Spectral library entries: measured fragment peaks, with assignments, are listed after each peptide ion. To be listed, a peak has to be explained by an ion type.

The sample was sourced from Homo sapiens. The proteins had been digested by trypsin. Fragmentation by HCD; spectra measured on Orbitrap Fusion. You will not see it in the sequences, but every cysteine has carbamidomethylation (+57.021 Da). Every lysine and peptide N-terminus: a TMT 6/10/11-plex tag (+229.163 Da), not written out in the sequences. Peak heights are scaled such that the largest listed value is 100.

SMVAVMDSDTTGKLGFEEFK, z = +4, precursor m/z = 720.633
- m=104.053 h=15 [M immonium]
- m=120.081 h=16 [F immonium]
- m=203.066 h=3 [int DS]
- m=230.170 h=25 [intact tag]
- m=231.114 h=3 [int MV]
- m=247.075 h=12 [int MD]
- m=262.175 h=3 [y2²⁺]
- m=277.117 h=4 [int FE]
- m=317.201 h=4 [b1]
- m=334.105 h=3 [int MDS]
- m=346.142 h=4 [int VMD]
- m=376.275 h=36 [y1]
- m=415.285 h=5 [int GK]
- m=448.243 h=10 [b2]
- m=449.132 h=6 [int MDSD]
- m=516.334 h=7 [int TGK]
- m=519.318 h=3 [a3]
- m=523.344 h=38 [y2]
- m=528.370 h=4 [int GKL]
- m=547.311 h=29 [b3]
- m=617.384 h=3 [int TTGK]
- m=618.348 h=100 [b4]
- m=629.420 h=3 [int TGKL]
- m=634.375 h=3 [y3-H2O]
- m=652.387 h=32 [y3]
- m=689.427 h=6 [a5]
- m=717.417 h=96 [b5]
- m=728.433 h=6 [y8²⁺]
- m=756.945 h=43 [y9²⁺]
- m=763.419 h=3 [y4-H2O]
- m=781.430 h=23 [y4]
- m=807.470 h=29 [y10²⁺]
- m=848.456 h=16 [b6]
- m=857.994 h=32 [y11²⁺]
- m=891.464 h=10 [b13²⁺]
- m=906.495 h=3 [y12-H2O²⁺]
- m=907.003 h=4 [y12-H2O²⁺ iso1]
- m=915.508 h=16 [y12²⁺]
- m=928.496 h=13 [y5]
- m=948.007 h=4 [b14²⁺]
- m=950.016 h=3 [y13-H2O²⁺]
- m=950.520 h=4 [y13-H2O²⁺ iso1]
- m=959.023 h=16 [y13²⁺]
- m=963.484 h=18 [b7]
- m=967.507 h=4 [y6-H2O]
- m=976.516 h=8 [b15²⁺]
- m=985.519 h=24 [y6]
- m=1007.527 h=8 [y14-H2O²⁺]
- m=1016.536 h=20 [y14²⁺]
- m=1050.045 h=3 [b16²⁺]
- m=1050.515 h=6 [b8]
- m=1073.051 h=6 [y15-H2O²⁺]
- m=1082.054 h=9 [y15²⁺]
- m=1098.605 h=10 [y7]
- m=1165.542 h=10 [b9]
Assignment confidence: 99%

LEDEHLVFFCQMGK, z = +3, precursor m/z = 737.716
- m=110.071 h=25 [H immonium]
- m=120.081 h=3 [F immonium]
- m=133.042 h=2 [C(cam) immonium]
- m=213.159 h=1 [int LV]
- m=230.170 h=10 [intact tag]
- m=247.143 h=2 [int VF]
- m=267.108 h=3 [int EH]
- m=267.148 h=1 [int FF-CO]
- m=289.096 h=4 [int CQ]
- m=295.144 h=1 [int FF]
- m=308.106 h=2 [int FC]
- m=315.259 h=1 [a1]
- m=343.254 h=1 [b1]
- m=376.275 h=8 [y1]
- m=380.192 h=2 [int EHL]
- m=418.208 h=3 [b5-H2O²⁺]
- m=426.715 h=6 [y5²⁺]
- m=427.216 h=100 [b5²⁺]
- m=433.297 h=33 [y2]
- m=455.175 h=1 [int FFC]
- m=472.297 h=2 [b2]
- m=483.758 h=48 [b6²⁺]
- m=533.292 h=27 [b7²⁺]
- m=564.337 h=24 [y3]
- m=587.324 h=16 [b3]
- m=606.827 h=10 [b8²⁺]
- m=675.369 h=7 [y4-NH3]
- m=680.362 h=2 [b9²⁺]
- m=688.368 h=3 [a4]
- m=692.397 h=17 [y4]
- m=716.367 h=50 [b4]
- m=824.405 h=2 [b11²⁺]
- m=825.430 h=5 [a5]
- m=852.427 h=29 [y5]
- m=853.427 h=36 [b5]
- m=938.513 h=2 [a6]
- m=966.510 h=12 [b6]
- m=982.470 h=2 [y6-NH3]
- m=999.495 h=27 [y6]
- m=1037.581 h=1 [a7]
- m=1065.578 h=9 [b7]
- m=1129.535 h=2 [y7-NH3]
- m=1146.564 h=30 [y7]
- m=1212.645 h=3 [b8]
- m=1245.634 h=10 [y8]
- m=1358.720 h=2 [y9]
- m=1359.725 h=2 [b9]
Assignment confidence: 99%